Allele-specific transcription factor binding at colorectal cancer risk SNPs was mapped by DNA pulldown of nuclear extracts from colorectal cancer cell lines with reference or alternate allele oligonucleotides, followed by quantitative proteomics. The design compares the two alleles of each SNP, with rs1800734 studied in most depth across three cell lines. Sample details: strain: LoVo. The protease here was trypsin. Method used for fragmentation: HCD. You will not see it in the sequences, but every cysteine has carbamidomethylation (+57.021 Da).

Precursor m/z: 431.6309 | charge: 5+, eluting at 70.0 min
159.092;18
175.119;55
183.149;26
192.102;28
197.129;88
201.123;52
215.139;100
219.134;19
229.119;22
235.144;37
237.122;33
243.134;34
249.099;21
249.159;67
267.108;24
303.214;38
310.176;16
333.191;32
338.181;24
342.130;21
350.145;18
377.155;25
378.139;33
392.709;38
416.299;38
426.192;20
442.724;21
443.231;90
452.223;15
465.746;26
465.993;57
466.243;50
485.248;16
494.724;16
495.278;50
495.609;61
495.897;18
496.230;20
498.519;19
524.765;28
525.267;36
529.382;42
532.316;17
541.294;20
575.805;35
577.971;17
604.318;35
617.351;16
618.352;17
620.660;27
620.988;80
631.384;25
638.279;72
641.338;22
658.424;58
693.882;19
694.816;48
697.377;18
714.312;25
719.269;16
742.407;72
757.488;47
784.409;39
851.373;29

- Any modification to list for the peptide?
  No reportable modification.

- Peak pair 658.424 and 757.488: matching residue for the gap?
  Here the gap is 99.064, a match for valine (V) with its residue mass of 99.068.

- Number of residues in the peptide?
  17 residues.

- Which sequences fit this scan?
  YLQEHPEDQEKVELLKR [99%]

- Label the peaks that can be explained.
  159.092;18 [?]
175.119;55 [y1]
183.149;26 [?]
192.102;28 [?]
197.129;88 [?]
201.123;52 [?]
215.139;100 [?]
219.134;19 [?]
229.119;22 [?]
235.144;37 [?]
237.122;33 [?]
243.134;34 [?]
249.099;21 [?]
249.159;67 [a2]
267.108;24 [?]
303.214;38 [y2]
310.176;16 [?]
333.191;32 [?]
338.181;24 [?]
342.130;21 [internal PED]
350.145;18 [?]
377.155;25 [?]
378.139;33 [?]
392.709;38 [?]
416.299;38 [y3]
426.192;20 [?]
442.724;21 [?]
443.231;90 [?]
452.223;15 [?]
465.746;26 [?]
465.993;57 [?]
466.243;50 [?]
485.248;16 [?]
494.724;16 [?]
495.278;50 [y12³⁺]
495.609;61 [y12³⁺ iso1]
495.897;18 [?]
496.230;20 [?]
498.519;19 [?]
524.765;28 [?]
525.267;36 [?]
529.382;42 [y4]
532.316;17 [?]
541.294;20 [?]
575.805;35 [?]
577.971;17 [?]
604.318;35 [?]
617.351;16 [?]
618.352;17 [?]
620.660;27 [?]
620.988;80 [?]
631.384;25 [?]
638.279;72 [?]
641.338;22 [?]
658.424;58 [y5]
693.882;19 [y11²⁺]
694.816;48 [?]
697.377;18 [?]
714.312;25 [?]
719.269;16 [?]
742.407;72 [y12²⁺]
757.488;47 [y6]
784.409;39 [?]
851.373;29 [?]